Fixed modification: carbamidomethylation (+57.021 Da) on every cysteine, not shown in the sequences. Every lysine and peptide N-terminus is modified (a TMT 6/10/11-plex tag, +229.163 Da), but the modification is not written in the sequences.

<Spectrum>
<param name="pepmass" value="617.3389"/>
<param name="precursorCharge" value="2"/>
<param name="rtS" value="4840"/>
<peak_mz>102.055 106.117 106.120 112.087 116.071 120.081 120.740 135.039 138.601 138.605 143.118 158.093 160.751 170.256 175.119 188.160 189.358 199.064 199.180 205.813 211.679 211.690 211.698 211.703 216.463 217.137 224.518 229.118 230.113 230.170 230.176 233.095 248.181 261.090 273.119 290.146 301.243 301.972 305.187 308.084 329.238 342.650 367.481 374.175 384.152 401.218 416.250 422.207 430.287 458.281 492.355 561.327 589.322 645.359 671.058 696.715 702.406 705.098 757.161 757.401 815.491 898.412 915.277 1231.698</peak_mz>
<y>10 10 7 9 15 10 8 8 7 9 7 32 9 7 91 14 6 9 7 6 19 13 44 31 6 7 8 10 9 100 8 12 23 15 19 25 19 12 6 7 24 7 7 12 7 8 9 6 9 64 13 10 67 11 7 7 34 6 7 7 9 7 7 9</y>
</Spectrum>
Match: VEMLLEDR (99%)
Modified residues: only the fixed ones | Error: -0.4 ppm | Share of listed intensity explained: 56% | Taxon: Drosophila melanogaster | Precursor neutral mass: 1232.663 Da | Residues the ladder does not order: none
What each peak is:
102.055,Imm-E
112.087,Imm-R-NH3
158.093,y1-NH3
175.119,y1
230.170,tag ion
233.095,internal-EM-CO
261.090,internal-EM
273.119,y2-NH3
290.146,y2
301.243,a1
329.238,b1
374.175,internal-EML
430.287,a2
458.281,b2
561.327,a3
589.322,b3
645.359,y5
702.406,b4
815.491,b5

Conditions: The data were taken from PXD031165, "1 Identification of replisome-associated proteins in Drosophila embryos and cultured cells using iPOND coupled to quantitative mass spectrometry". Source organism: Drosophila melanogaster. The sample: material: whole embryos; time: 3-5 h after egg laying (post-MZT); extract: iPOND streptavidin pull-down of EdU-labelled nascent chromatin; multiplexed conditions: EdU pulse and thymidine chase replicates. The protein sample was treated with trypsin for digestion. The spectra were recorded with HCD fragmentation.